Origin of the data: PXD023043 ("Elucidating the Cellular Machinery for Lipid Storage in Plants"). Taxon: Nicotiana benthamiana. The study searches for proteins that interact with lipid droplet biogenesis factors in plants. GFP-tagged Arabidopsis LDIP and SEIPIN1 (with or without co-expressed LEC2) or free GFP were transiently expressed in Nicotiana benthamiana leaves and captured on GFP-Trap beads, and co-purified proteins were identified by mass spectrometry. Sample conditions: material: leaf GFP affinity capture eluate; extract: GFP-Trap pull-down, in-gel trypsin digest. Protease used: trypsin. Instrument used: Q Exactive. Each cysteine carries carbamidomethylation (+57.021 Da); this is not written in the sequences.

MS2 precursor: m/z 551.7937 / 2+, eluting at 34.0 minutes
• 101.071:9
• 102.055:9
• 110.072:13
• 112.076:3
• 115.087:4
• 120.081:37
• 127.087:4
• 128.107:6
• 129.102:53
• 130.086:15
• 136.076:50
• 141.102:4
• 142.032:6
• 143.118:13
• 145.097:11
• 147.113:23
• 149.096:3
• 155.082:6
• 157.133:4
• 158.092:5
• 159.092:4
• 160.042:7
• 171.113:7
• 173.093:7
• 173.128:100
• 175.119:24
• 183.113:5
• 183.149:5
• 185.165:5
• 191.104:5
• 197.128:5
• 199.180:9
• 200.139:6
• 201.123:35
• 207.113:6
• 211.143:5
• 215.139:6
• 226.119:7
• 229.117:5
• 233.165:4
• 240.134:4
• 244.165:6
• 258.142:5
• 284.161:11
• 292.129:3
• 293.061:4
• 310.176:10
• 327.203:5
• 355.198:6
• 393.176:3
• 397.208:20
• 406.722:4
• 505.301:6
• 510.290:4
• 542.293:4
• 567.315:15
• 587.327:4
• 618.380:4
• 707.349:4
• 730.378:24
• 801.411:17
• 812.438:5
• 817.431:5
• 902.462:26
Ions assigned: 147.113 [y1 +K]; 310.176 [y2 +Y]; 397.208 [y3 +S]; 510.290 [y4 +I]; 567.315 [y5 +G]; 284.161 [y5^2+]; 730.378 [y6 +Y]; 801.411 [y7 +A]; 902.462 [y8 +T]; 201.123 [b2 +SL]; 129.102 [y1-18]; 130.086 [y1-17]; 183.113 [b2-18]; 355.198 [b4-18]; 173.128 [a2]; 143.118 [int. GI-28]; 145.097 [int. TA-28]; 155.082 [int. TA-18]; 171.113 [int. GI]; 173.093 [int. TA]; 197.128 [int. LT-18]; 215.139 [int. LT]; 292.129 [int. AYG]; 393.176 [int. TAYG]; 136.076 [imm Y]
Top candidate: SLTAYGISYK
Confidence in the match: confident, 99%
Close rivals: n/a
Mods: none; Formula: C51H79N11O16; Precursor mass error: +2.0 ppm; Intensity explained: 65%; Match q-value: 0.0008; Observed mass: 1101.573 Da; Order not fixed by the main ion series: S1-L2